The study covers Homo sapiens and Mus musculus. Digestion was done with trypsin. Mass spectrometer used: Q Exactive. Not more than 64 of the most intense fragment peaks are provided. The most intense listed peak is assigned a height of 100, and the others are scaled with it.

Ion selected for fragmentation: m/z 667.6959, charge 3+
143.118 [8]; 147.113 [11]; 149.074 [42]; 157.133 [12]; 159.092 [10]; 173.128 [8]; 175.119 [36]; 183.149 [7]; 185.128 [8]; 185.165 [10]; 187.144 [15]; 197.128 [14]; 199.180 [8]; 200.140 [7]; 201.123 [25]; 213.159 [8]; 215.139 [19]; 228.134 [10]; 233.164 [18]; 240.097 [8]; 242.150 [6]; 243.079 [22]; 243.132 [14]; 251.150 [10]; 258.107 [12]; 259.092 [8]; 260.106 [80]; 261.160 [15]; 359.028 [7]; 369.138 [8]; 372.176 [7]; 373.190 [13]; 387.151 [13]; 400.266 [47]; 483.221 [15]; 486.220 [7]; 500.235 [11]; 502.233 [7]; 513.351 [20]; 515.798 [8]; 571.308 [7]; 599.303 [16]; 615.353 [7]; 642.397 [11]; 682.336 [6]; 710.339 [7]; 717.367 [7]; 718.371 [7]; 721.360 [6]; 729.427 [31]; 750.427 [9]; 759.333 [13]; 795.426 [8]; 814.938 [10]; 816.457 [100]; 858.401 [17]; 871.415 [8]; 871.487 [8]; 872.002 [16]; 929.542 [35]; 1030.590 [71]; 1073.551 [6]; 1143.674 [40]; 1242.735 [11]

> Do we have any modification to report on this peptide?
None to report.

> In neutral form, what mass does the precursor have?
The value is 2000.066 Da, the product of (m/z − 1.00728) and 3.

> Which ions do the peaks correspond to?
mz,ion
175.119,y1
400.266,y3
513.351,y4
642.397,y5
729.427,y6
816.457,y7
929.542,y8
1030.590,y9
515.798,y9++
1143.674,y10
1242.735,y11
750.427,y13++
871.487,y15++
260.106,b2
373.190,b3
502.233,b4
759.333,b6
858.401,b7
243.079,b2-NH3
173.128,internal IS-CO
185.165,internal VL-CO
187.144,internal LT-CO
197.128,internal LT-H2O
200.140,internal QV-CO
201.123,internal IS
213.159,internal VL
215.139,internal LT
228.134,internal QV
240.097,internal EQ-H2O
242.150,internal QL
243.132,internal LE
258.107,internal EQ
259.092,internal EE
369.138,internal EEQ-H2O
372.176,internal LEE
387.151,internal EEQ
486.220,internal EEQV
500.235,internal QLEE

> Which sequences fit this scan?
MQLEEQVLTISSEIPKR (prob. 0.99)

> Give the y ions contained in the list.
y1, y3, y4, y5, y6, y7, y8, y9, y10, y11, y13 and y15.